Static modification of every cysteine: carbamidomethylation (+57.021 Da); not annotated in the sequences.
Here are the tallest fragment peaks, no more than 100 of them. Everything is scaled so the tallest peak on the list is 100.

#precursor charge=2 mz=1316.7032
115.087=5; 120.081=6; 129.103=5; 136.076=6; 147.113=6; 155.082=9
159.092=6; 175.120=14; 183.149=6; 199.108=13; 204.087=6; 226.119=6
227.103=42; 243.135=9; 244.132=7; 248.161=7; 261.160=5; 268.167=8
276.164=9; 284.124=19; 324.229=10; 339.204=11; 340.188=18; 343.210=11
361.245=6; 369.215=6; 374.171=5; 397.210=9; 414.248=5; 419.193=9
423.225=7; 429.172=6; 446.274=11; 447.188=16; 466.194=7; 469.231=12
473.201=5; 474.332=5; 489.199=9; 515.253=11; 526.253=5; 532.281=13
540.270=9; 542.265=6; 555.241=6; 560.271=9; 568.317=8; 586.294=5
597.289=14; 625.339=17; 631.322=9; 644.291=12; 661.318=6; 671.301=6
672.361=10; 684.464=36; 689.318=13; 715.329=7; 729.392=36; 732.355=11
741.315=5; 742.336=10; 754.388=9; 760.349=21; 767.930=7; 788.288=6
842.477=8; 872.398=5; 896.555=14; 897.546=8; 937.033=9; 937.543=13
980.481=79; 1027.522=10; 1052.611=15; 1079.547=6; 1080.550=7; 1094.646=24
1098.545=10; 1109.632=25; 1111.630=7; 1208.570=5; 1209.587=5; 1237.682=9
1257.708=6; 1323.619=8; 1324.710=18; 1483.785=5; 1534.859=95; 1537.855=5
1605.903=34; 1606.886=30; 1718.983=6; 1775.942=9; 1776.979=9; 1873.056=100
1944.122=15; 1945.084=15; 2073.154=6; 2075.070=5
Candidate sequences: {"YGPELEAPGLAPLSQGPLLGPEAVTR": "99%"}
Mods: none; Formula: C119H190N30O37; Calculated monoisotopic mass: 2631.3908 Da; Error: +0.4 ppm; Bond coverage: 17 of 25; Organism: Homo sapiens; Order taken from the database: Y1-E4, P8-G9, P12-L13, P17-L18, P21-E22, A23-V24
Annotation: 1873.06 y19 | 1534.86 y15 | 227.10 internal PE | 729.39 y7 | 1605.90 y16 | 1109.63 y11 | 760.35 b7 | 284.12 internal GPE | 340.19 internal PEL | 1324.71 y13 | 447.19 b4 | 1944.12 y20 | 1052.61 y10 | 175.12 y1 | 199.11 internal PE-CO | 937.54 y9-H2O | 689.32 b6 | 532.28 a5 | 469.23 internal PELE | 732.36 a7 | 339.20 internal APGL | 446.27 y4 | 742.34 b7-H2O | 1098.55 b11 | 1027.52 b10 | 672.36 y6 | 324.23 internal PLL | 540.27 internal PELEA | 397.21 internal GPEL | 560.27 b5 | 276.16 y2 | 1237.68 y12 | 937.03 y19++ | 155.08 internal GP | 419.19 a4 | 268.17 internal PGL | 842.48 y8 | 1080.55 b11-H2O | 767.93 y15++ | 1718.98 y17 | 2073.15 y21 | 226.12 internal APG | 661.32 a6 | 671.30 b6-H2O | 429.17 b4-H2O | 136.08 imm. Y | 369.22 internal APLS | 542.27 b5-H2O
Probably mixed in: ELDSGAEGLMEQNYPTPDPLLLTK/2 at m/z 1316.15, with 147.11 y1 | 243.14 b2 | 248.16 y2 | 361.25 y3 | 474.33 y4 | 684.46 y6 | 872.40 b9 | 1094.65 y10 | 1257.71 y11

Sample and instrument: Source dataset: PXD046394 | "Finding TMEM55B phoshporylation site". Organism of origin: Homo sapiens. Recorded for this sample: strain: U2OS; material: cells; genotype: TMEM55B wild type-GFP expression (adenovirus); treatment: sodium arsenite; dose: 300 µM; time: 2 h; extract: GFP pull-down, gel band, chymotrypsin digest. Fragmentation by HCD; spectra measured on Orbitrap Fusion Lumos.